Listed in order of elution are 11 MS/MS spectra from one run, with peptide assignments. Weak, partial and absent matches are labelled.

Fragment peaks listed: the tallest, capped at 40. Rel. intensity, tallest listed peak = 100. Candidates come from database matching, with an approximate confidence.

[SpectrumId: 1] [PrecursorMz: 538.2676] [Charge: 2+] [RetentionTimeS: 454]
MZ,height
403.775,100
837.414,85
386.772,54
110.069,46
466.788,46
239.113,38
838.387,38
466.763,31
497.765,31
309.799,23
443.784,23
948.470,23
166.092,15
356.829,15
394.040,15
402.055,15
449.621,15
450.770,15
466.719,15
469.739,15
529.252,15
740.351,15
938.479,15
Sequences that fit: {"HTPSNYQTK": 0.60}
What each peak is: 837.414 (y7) | 110.069 (Imm-H) | 239.113 (b2) | 469.739 (y8^2+) | 529.252 (p-H2O^2+) | 740.351 (y6)

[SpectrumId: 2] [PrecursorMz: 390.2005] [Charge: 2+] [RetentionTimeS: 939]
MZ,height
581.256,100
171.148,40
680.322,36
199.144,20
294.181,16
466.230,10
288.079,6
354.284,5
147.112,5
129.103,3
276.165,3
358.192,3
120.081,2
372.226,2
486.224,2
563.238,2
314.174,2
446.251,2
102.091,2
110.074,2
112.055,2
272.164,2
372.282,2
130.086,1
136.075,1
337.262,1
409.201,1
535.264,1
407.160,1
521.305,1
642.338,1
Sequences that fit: {"VVDGDFK": 0.95}
Precursor error: +0.4 ppm | Intensity explained: 87% | Residues whose order the peaks leave open: none
What each peak is: 581.256 (y5) | 171.148 (a2) | 680.322 (y6) | 199.144 (b2) | 294.181 (y2) | 466.230 (y4) | 147.112 (y1) | 129.103 (y1-H2O) | 120.081 (Imm-F) | 486.224 (b5) | 563.238 (y5-H2O) | 314.174 (b3) | 130.086 (y1-NH3) | 409.201 (y3)

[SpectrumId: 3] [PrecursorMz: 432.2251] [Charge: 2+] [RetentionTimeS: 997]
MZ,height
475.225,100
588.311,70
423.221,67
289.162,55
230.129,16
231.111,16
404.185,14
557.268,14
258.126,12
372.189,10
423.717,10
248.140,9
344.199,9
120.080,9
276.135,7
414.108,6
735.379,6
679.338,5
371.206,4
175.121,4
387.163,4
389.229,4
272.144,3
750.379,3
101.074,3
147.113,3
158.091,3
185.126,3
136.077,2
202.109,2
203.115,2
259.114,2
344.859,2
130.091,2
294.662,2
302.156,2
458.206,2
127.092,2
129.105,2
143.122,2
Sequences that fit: {"QFIADNR": 0.95}
Precursor error: +6.9 ppm | Intensity explained: 81% | Residues whose order the peaks leave open: none
What each peak is: 475.225 (y4) | 588.311 (y5) | 423.221 (p-H2O^2+) | 289.162 (y2) | 404.185 (y3) | 557.268 (b5-H2O) | 258.126 (b2-H2O) | 372.189 (b3-NH3) | 423.717 (p-NH3^2+) | 248.140 (a2) | 120.080 (Imm-F) | 276.135 (b2) | 735.379 (y6) | 371.206 (b3-H2O) | 175.121 (y1) | 387.163 (y3-NH3) | 158.091 (y1-NH3) | 294.662 (y5^2+) | 458.206 (y4-NH3)

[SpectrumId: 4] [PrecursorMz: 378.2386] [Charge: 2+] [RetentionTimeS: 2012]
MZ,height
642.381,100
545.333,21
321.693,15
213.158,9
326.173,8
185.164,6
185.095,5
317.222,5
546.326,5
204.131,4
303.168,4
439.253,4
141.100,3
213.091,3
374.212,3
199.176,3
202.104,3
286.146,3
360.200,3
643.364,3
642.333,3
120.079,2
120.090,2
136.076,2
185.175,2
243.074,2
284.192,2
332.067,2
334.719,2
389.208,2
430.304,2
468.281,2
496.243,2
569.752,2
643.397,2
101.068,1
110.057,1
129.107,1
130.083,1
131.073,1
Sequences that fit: {"IPDLLGK": 0.75}
What each peak is: 642.381 (y6) | 545.333 (y5) | 321.693 (y6^2+) | 326.173 (b3) | 317.222 (y3) | 204.131 (y2) | 439.253 (b4) | 430.304 (y4)

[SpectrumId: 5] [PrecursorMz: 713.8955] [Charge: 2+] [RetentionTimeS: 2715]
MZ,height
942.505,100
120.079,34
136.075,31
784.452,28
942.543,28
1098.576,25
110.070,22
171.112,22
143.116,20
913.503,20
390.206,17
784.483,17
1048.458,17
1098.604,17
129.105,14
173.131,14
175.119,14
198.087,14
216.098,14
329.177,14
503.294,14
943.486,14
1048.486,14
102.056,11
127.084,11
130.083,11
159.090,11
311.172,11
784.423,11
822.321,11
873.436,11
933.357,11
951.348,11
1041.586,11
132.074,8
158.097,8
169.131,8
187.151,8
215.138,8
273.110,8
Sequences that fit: {"NTIGVPSGGWVAIR": 0.90}
Precursor error: +2.5 ppm | Intensity explained: 28% | Residues whose order the peaks leave open: N1-T2, P6-I13
What each peak is: 942.505 (y9) | 1098.604 (y11) | 175.119 (y1) | 198.087 (b2-H2O) | 216.098 (b2) | 159.090 (Imm-W) | 311.172 (b3-H2O) | 1041.586 (y10)

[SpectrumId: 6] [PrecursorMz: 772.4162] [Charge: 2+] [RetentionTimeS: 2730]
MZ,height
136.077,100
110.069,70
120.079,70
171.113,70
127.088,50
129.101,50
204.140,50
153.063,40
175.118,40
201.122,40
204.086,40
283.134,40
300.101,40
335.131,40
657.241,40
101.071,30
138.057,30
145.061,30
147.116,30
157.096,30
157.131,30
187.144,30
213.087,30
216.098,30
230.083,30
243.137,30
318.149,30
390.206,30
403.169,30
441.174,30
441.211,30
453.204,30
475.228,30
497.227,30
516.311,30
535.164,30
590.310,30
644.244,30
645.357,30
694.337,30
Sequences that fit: {"VALTDNSVVEQALGK": 0.70}
What each peak is: 171.113 (b2) | 129.101 (y1-H2O) | 101.071 (Imm-Q) | 147.116 (y1) | 516.311 (y5) | 645.357 (y6)

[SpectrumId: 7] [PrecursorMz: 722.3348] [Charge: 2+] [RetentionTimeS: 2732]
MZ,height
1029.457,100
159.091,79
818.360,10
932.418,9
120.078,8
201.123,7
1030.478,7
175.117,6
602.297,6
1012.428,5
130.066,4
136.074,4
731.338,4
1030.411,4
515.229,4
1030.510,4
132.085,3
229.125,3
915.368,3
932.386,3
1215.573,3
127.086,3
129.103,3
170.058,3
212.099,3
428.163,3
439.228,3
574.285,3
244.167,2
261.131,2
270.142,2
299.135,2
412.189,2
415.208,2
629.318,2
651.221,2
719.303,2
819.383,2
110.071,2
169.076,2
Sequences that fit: {"DLWPNSEYTYR": 0.98}
Precursor error: +5.8 ppm | Intensity explained: 75% | Residues whose order the peaks leave open: D1-W3, T9-Y10
What each peak is: 1029.457 (y8) | 159.091 (Imm-W) | 818.360 (y6) | 932.418 (y7) | 201.123 (a2) | 175.117 (y1) | 602.297 (y4) | 1012.428 (y8-NH3) | 136.074 (Imm-Y) | 731.338 (y5) | 515.229 (y8^2+) | 915.368 (y7-NH3) | 439.228 (y3) | 299.135 (int. PNS)

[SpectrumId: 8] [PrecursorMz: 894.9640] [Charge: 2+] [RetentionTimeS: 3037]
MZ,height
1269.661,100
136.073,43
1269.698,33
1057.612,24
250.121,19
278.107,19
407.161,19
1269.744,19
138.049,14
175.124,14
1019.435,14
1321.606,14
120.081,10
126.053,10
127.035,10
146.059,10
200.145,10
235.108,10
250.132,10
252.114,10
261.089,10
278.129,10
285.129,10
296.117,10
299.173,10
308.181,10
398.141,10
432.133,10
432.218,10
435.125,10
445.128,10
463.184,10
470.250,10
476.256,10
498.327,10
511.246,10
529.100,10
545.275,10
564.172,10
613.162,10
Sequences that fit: {"NYELPDGQIITIGAER": 0.70}
What each peak is: 136.073 (Imm-Y) | 1269.698 (y12) | 1057.612 (y10) | 250.121 (a2) | 407.161 (b3) | 261.089 (b2-NH3) | 299.173 (int. GQI) | 432.218 (y4)

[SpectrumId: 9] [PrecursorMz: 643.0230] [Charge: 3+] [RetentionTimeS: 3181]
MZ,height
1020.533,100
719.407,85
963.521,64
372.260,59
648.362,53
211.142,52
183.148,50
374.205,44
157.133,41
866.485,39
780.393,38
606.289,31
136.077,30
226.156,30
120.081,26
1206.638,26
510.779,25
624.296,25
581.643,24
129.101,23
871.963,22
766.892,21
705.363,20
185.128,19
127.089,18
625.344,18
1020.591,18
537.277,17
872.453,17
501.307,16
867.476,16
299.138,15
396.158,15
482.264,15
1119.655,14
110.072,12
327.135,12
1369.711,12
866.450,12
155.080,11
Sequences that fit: {"LAPLYYSVGPFAFEPKK": 0.99}
Precursor error: +9.4 ppm | Intensity explained: 77% | Residues whose order the peaks leave open: L1-A2, P3-L4, S7-V8, P15-K17
What each peak is: 1020.533 (y9) | 719.407 (y6) | 963.521 (y8) | 372.260 (y3) | 648.362 (y5) | 211.142 (int. PL) | 183.148 (int. PL-CO) | 374.205 (int. PLY) | 157.133 (a2) | 866.485 (y7) | 136.077 (Imm-Y) | 226.156 (int. PK) | 120.081 (Imm-F) | 1206.638 (y11) | 510.779 (y9^2+) | 581.643 (y15^3+) | 129.101 (y1-H2O) | 871.963 (y15^2+) | 766.892 (y13^2+) | 185.128 (b2) | 501.307 (y4) | 299.138 (int. YY-CO) | 482.264 (y8^2+) | 327.135 (int. YY) | 1369.711 (y12) | 155.080 (int. GP)

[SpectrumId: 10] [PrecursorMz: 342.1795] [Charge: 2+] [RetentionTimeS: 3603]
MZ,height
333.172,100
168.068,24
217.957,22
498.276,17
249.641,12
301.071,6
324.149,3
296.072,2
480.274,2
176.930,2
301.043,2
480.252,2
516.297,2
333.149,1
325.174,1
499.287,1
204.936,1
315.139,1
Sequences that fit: none found

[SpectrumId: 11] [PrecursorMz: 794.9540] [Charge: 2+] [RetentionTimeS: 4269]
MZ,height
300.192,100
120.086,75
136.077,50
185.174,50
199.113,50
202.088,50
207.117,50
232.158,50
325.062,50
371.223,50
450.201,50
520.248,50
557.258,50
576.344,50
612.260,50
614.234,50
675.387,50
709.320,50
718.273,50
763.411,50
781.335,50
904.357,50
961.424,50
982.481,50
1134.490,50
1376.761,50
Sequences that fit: {"LVSISDVLSVFANPK": 0.30}
What each peak is: 300.192 (b3) | 675.387 (y6) | 1376.761 (y13)

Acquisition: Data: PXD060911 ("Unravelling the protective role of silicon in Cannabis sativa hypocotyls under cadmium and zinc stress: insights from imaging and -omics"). Organism of origin: Cannabis sativa. About 50 mg hypocotyl lysed (PreOmics iST), homogenized, sequentially extracted into 3 cell wall protein fractions, Bradford quantified, 50 µg digested (iST); nanoLC (Eksigent NanoLC-425) coupled to TripleTOF 6600+. Experimental condition: material: hypocotyl; treatment: cadmium + silicon. Digestion enzyme: trypsin. Measured on TripleTOF 6600 (CID).